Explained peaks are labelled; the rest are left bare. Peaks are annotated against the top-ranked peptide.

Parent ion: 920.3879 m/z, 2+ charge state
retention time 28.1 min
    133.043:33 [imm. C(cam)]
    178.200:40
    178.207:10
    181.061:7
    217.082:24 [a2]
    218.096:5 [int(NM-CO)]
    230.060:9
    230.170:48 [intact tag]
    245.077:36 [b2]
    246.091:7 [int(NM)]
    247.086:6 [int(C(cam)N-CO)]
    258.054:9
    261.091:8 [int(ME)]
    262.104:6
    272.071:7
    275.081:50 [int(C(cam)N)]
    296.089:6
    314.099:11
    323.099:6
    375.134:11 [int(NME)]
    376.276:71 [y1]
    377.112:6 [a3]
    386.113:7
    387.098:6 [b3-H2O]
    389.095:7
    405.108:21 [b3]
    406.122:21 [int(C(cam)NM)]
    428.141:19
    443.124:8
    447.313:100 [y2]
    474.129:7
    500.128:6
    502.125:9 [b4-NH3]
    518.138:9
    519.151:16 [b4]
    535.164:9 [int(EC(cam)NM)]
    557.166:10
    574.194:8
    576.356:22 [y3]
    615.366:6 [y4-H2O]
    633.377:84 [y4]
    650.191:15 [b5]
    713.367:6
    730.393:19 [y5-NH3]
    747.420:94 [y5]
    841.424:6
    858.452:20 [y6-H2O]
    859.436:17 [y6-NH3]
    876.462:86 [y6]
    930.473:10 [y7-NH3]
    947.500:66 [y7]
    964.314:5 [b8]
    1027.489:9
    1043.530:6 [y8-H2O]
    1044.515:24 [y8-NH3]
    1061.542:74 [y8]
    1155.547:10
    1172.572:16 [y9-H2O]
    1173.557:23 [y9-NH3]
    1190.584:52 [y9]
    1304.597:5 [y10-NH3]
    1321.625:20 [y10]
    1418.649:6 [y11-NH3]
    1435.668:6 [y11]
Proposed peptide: DEC(cam)NMENAENGEAK(tmt), 99%
Monoisotopic mass: 1838.7614 Da
Error: -0.1 ppm
Backbone bonds with an ion: 12 of 13
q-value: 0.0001
Protein's organism: Mus musculus
Precursor neutral mass: 1838.761 Da
Residues whose order the peaks leave open: D1-E2

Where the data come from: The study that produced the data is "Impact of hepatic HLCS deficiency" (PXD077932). Sample organism: Mus musculus. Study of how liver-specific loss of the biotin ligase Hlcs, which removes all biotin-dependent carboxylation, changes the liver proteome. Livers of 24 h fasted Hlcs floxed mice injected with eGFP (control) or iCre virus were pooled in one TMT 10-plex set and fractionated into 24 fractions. Sample conditions: run type: fraction series; material: liver; genotype: Hlcs floxed; time: 24 h fasted; tmt mix: eGFP-injected control and iCre-injected Hlcs liver knockout; fraction: 5. Digest: trypsin. Spectra were acquired by HCD fragmentation; the instrument was Orbitrap Fusion Lumos.